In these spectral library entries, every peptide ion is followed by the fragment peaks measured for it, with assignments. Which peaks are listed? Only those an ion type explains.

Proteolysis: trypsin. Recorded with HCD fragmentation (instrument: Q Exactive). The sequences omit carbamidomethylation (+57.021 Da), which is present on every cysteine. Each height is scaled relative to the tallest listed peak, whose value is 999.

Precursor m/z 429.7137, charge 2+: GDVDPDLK
129.102  999 <y1-H2O>;
130.086  927 <y1-NH3>;
147.112  739 <y1>;
244.129  65 <a3>;
254.113  153 <b3-H2O>;
260.196  190 <y2>;
312.155  76 <int. VDP>;
326.170  118 <int. PDL>;
369.139  109 <b4-H2O>;
387.150  126 <b4>;
420.705  235 <parent-H2O 2+>;
466.191  76 <b5-H2O>;
472.275  388 <y4>;
484.202  149 <b5>;
587.302  102 <y5>;
712.313  147 <b7>
Probability: 0.95